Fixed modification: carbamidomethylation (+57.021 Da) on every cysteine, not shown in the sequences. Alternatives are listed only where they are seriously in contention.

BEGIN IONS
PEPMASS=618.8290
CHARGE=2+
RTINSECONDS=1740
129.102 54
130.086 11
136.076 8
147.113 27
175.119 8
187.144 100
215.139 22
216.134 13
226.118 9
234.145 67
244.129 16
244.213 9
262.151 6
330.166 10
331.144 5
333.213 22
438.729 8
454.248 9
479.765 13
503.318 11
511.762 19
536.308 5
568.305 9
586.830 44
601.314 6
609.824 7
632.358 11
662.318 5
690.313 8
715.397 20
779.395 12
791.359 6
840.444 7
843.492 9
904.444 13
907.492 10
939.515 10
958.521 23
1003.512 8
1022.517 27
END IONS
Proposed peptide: TLDKM(ox)EGIVSK
Reliability: confident
Alternatives: none close
Mods: oxidation on M5; Molecular formula: C52H93N13O19S; Error: +0.2 ppm; Intensity explained: 89%; Bonds covered: 10 of 10; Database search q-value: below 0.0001; From protein: LIM zinc finger domain containing protein (EHI_161940, C4M6N7); Taxon: Entamoeba histolytica; Precursor neutral mass: 1235.643 Da; Order not fixed by the main ion series: none
Peak identities:
147.113  y1+
234.145  y2+
333.213  y3+
503.318  y5+
632.358  y6+
779.395  y7+
907.492  y8+
454.248  y8++
1022.517  y9+
511.762  y9++
568.305  y10++
215.139  b2+
330.166  b3+
791.359  b7+
904.444  b8+
1003.512  b9+
129.102  y1-H2O+
130.086  y1-NH3+
216.134  y2-H2O+
715.397  y7-CH4SO+
843.492  y8-CH4SO+
958.521  y9-CH4SO+
479.765  y9-CH4SO++
536.308  y10-CH4SO++
840.444  b8-CH4SO+
939.515  b9-CH4SO+
187.144  a2+
586.830  precursor-CH4SO++
609.824  precursor-H2O++
244.129  DK internal

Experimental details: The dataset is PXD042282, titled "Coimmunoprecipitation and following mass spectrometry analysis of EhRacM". Organism of origin: Entamoeba histolytica HM-1:IMSS. Experimental condition: strain: HM-1:IMSS; material: trophozoites; genotype: empty vector (pEhEx-HA mock); treatment: DSP crosslinking; medium: BIS medium; extract: anti-HA co-immunoprecipitation eluate. Proteolysis was carried out with trypsin. Instrument | Orbitrap Fusion Lumos.